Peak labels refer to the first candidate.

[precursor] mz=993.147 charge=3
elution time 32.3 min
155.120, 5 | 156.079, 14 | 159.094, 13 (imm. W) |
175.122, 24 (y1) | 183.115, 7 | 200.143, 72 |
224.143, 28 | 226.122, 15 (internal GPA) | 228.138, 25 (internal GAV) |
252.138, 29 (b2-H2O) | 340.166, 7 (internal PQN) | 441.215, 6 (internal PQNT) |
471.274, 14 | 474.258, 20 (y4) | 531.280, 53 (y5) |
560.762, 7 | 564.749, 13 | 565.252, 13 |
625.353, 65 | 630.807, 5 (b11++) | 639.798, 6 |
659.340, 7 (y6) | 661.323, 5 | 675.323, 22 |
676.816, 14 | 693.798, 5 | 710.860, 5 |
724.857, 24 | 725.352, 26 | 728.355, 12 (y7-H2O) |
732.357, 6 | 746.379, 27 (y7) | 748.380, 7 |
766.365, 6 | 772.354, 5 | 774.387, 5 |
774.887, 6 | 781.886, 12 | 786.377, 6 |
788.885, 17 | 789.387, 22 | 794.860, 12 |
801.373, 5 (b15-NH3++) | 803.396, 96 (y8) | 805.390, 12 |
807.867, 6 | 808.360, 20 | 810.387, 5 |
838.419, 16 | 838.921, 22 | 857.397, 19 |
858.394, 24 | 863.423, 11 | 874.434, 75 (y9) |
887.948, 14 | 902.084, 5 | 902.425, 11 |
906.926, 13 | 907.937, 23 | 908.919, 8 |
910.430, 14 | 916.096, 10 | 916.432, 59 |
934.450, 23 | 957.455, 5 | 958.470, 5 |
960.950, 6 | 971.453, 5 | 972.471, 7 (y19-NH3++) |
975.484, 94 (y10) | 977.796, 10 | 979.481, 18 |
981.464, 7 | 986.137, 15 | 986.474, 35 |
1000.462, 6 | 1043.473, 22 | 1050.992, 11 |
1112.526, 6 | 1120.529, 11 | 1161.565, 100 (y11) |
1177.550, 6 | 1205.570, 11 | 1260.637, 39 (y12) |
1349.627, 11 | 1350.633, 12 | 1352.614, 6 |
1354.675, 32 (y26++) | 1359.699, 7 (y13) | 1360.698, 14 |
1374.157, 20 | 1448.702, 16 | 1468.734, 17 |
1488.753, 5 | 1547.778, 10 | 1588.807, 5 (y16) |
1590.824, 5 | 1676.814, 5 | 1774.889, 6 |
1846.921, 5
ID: [Acetyl]-NLPQNTGLHDQETGAVVWTAGSQGPAMR
Est. probability: 0.90
Modifications: acetylation on the N-terminus
Calculated monoisotopic mass: 2976.4148 Da
Bonds covered: 14 of 27

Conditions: Species: Homo sapiens. The enzyme used for digestion was trypsin. Method used for fragmentation: HCD.